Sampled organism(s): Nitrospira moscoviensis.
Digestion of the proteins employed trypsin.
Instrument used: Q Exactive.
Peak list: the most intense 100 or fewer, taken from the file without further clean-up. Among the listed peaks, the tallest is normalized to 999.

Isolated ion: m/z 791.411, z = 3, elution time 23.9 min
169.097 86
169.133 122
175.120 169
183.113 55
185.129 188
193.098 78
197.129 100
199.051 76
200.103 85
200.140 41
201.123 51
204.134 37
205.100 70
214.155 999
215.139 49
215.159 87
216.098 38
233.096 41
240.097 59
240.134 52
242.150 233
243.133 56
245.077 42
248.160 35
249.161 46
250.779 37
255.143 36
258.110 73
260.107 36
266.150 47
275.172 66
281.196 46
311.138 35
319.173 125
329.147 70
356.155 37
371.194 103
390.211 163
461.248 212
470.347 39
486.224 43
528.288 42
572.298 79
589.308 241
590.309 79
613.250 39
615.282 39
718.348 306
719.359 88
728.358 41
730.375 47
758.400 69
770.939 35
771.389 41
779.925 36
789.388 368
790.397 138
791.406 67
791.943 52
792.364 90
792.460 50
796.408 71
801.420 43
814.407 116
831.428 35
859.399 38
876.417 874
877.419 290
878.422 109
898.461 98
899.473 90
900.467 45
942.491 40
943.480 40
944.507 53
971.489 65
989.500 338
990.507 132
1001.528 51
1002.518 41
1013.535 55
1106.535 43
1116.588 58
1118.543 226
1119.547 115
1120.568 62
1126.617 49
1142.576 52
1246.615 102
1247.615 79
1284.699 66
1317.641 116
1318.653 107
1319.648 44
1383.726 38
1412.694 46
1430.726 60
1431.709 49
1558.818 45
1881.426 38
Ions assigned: y1 at 175.120, int LS-H2O at 183.113, int LA at 185.129, int AQ at 200.103, int KA at 200.140, int LS at 201.123, a2 at 214.155, int LE-CO at 215.139, a2 M+1 at 215.159, int AGS at 216.098, int QE-H2O at 240.097, b2 at 242.150, int LE at 243.133, int ED at 245.077, int QE at 258.110, int AQE-H2O at 311.138, y3 at 319.173, int AQE at 329.147, b3 at 371.194, y4 at 390.211, y5 at 461.248, b4 at 486.224, b9(2+) at 528.288, y6 at 589.308, y6 M+1 at 590.309, y12-NH3(2+) at 615.282, y7 at 718.348, y8-H2O at 771.389, y15(2+) at 779.925, y8 at 789.388, y8 M+1 at 790.397, parent(3+) at 791.406, b7 at 814.407, y9-NH3 at 859.399, y9 at 876.417, y9 M+1 at 877.419, y9 M+2 at 878.422, b8 at 942.491, y10-H2O at 971.489, y10 at 989.500, y10 M+1 at 990.507, y19(2+) at 1001.528, y11 at 1118.543, y11 M+1 at 1119.547, b10 at 1126.617, y12 at 1246.615, y12 M+1 at 1247.615, y13 at 1317.641, y13 M+1 at 1318.653, y13 M+2 at 1319.648, b12 at 1383.726, y14-H2O at 1412.694, y14 at 1430.726, y15 at 1558.818
Peptide candidates:
- (cam)-ALEDEKAKLAQELSAEQAAGSR (moderate, 70%)